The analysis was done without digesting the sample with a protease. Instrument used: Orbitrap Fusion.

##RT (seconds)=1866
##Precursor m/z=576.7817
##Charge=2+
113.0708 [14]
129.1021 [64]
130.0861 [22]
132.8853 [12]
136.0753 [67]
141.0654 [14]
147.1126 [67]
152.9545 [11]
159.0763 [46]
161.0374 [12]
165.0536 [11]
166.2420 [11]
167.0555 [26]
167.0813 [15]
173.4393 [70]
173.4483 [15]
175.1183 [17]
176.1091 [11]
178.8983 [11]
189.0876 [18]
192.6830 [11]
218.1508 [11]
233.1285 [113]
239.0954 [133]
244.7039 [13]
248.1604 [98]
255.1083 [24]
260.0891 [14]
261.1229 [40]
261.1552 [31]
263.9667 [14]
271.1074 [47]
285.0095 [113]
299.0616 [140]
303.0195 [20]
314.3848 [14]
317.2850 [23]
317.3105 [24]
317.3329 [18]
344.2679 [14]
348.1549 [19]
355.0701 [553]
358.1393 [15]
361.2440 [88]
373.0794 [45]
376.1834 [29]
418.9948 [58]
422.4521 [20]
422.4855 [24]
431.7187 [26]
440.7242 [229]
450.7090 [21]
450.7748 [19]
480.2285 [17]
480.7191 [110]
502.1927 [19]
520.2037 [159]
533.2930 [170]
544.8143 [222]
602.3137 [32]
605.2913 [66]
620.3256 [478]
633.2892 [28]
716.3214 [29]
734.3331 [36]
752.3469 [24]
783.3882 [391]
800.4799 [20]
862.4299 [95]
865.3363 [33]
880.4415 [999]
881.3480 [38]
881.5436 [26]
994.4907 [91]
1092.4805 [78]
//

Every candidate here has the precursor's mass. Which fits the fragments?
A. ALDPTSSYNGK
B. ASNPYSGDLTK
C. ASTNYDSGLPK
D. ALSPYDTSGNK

Candidate B.

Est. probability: 99%
Ions assigned: {"y1": 147.1126, "y2": 248.1604, "y3": 361.2440, "y5": 533.2930, "y6": 620.3256, "y7": 783.3882, "y8": 880.4415, "y8^2": 440.7242, "y9": 994.4907, "b2": 159.0763, "y1-H2O": 129.1021, "y1-NH3": 130.0861, "y6-H2O": 602.3137, "y8-H2O": 862.4299, "y8-H2O^2": 431.7187, "b2-H2O": 141.0654, "b3-H2O": 255.1083, "internal PY-CO": 233.1285, "internal SGD": 260.0891, "internal PY": 261.1229, "internal PYS": 348.1549, "internal PYSGD": 520.2037, "internal PYSGDL": 633.2892, "imm. Y": 136.0753}